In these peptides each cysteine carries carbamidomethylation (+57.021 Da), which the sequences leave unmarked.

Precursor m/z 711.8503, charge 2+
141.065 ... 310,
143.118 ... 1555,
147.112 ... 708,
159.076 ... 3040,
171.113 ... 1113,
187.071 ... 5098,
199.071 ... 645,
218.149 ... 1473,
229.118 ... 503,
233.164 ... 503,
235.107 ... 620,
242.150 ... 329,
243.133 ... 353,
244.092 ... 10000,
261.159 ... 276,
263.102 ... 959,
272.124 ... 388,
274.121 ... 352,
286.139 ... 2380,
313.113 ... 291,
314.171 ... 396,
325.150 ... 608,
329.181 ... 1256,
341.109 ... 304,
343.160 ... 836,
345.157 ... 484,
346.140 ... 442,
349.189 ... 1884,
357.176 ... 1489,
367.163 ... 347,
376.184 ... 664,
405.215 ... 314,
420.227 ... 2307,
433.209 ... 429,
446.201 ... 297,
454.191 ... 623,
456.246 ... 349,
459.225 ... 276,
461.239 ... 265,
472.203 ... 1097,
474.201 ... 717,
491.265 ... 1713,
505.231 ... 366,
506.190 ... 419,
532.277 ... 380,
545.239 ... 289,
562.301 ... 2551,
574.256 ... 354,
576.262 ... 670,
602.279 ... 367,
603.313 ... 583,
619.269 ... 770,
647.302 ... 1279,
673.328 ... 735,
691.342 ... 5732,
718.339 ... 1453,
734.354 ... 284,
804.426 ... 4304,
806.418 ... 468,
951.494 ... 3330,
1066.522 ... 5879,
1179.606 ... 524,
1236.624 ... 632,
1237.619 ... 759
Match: DAGLDFIEAAAMAK (0.99)
Share of listed intensity explained: 86% | Cleavages seen: 12 of 13 | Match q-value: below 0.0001 | Taxon: Bdellovibrio bacteriovorus | Precursor neutral mass: 1421.686 Da
Labelled peaks: GL-CO internal at 143.118; y1 at 147.112; a2 at 159.076; GL internal at 171.113; b2 at 187.071; y2 at 218.149; LD internal at 229.118; FI-CO internal at 233.164; DF-CO internal at 235.107; AGL internal at 242.150; IE internal at 243.133; b3 at 244.092; FI internal at 261.159; DF internal at 263.102; EAA internal at 272.124; AAM internal at 274.121; GLD internal at 286.139; IEA internal at 314.171; a4 at 329.181; EAAA internal at 343.160; AAAM internal at 345.157; y3 at 349.189; b4 at 357.176; LDF internal at 376.184; y4 at 420.227; GLDF internal at 433.209; b5-H2O at 454.191; FIEA internal at 461.239; b5 at 472.203; y5 at 491.265; DFIE internal at 505.231; y6 at 562.301; b6 at 619.269; y7-H2O at 673.328; y7 at 691.342; y8 at 804.426; y9 at 951.494; y10 at 1066.522; y11 at 1179.606; y12 at 1236.624; y12 M+1 at 1237.619

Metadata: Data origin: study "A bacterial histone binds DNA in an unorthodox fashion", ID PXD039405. Experimental condition: organism: Bdellovibrio bacteriovorus; material: cells; extract: whole cell extract; method: Q Exactive, HCD, 120 min gradient. Proteins were digested with trypsin. Peptides were fragmented with HCD.